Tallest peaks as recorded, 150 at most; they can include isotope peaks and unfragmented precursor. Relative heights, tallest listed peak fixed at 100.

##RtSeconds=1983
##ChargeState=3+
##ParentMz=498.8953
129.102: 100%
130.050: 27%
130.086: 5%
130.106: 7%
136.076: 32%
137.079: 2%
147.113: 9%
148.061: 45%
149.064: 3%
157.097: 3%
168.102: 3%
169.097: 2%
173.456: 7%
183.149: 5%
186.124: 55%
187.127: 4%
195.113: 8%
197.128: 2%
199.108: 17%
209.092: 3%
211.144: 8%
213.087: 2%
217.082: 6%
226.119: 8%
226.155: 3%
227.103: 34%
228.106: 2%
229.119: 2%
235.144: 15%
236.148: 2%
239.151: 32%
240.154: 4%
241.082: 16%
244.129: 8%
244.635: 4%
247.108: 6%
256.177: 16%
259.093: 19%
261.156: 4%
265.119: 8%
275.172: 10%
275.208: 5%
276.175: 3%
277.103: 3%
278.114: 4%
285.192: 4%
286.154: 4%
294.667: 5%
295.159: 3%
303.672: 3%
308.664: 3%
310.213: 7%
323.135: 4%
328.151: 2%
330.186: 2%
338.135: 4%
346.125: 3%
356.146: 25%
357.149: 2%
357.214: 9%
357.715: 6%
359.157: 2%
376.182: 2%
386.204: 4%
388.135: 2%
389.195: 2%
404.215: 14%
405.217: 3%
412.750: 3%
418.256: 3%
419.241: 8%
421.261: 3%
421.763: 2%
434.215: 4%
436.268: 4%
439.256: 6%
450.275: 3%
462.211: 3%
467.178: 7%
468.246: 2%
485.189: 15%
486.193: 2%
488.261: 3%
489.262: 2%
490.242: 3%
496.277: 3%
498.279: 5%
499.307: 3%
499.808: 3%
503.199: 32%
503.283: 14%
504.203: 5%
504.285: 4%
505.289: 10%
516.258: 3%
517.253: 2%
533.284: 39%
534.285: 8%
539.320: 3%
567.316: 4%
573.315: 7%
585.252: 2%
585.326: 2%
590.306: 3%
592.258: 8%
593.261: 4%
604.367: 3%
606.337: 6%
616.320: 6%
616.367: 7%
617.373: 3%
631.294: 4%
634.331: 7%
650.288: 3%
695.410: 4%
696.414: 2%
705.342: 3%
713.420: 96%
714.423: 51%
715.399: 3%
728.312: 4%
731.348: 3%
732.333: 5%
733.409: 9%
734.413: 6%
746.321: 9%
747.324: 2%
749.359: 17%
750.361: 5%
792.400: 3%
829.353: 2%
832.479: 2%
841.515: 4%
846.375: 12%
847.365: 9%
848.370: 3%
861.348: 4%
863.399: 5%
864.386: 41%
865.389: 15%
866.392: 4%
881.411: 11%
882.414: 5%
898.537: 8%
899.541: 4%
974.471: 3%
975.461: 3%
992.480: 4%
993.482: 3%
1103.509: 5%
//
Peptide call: VRYNTDDKPEEE (near certain, 99%)
Mods: none; Mass error: +0.4 ppm; Share of listed intensity explained: 39%; Backbone bonds with an ion: 9 of 11; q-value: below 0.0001; Protein: DNA-directed RNA polymerase subunit beta' (rpoC, Q8RHI7); Protein positions: 1308-1319; Precursor neutral mass: 1493.664 Da
Matched peaks:
- y1, 148.061
- y2, 277.103
- y4, 503.199
- y5, 631.294
- y6, 746.321
- y7, 861.348
- b2, 256.177
- b3, 419.241
- b4, 533.284
- b5, 634.331
- b6, 749.359
- b7, 864.386
- b8, 992.480
- y1-H2O, 130.050
- y2-H2O, 259.093
- y3-H2O, 388.135
- y4-H2O, 485.189
- y6-H2O, 728.312
- b2-NH3, 239.151
- b4-NH3, 516.258
- b5-H2O, 616.320
- b5-H2O^2, 308.664
- b6-H2O, 731.348
- b6-NH3, 732.333
- b7-H2O, 846.375
- b7-NH3, 847.365
- b8-H2O, 974.471
- b8-NH3, 975.461
- a4, 505.289
- a5, 606.337
- internal PEE-H2O, 338.135
- internal PEE, 356.146
- internal DDK, 359.157
- internal RYN, 434.215
- immonium Y, 136.076
- immonium Y+i, 137.079
- y1+i, 149.064
- b2-NH3+i, 240.154
- internal PEE+i, 357.149
- y4-H2O+i, 486.193
- y4+i, 504.203
- b4+i, 534.285
- y6+i, 747.324
- b6+i, 750.361
- b7-NH3+i, 848.370
- b7+i, 865.389
- b7+2i, 866.392
- b8+i, 993.482

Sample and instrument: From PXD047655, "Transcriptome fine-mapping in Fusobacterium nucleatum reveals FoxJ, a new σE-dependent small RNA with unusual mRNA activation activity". Organism(s): Fusobacterium nucleatum subsp. nucleatum ATCC 23726. The sample: strain: ATCC 23726; material: cells; genome: NZ_CP028109.1. The digestion used trypsin. Instrument: Orbitrap Fusion; fragmentation: HCD.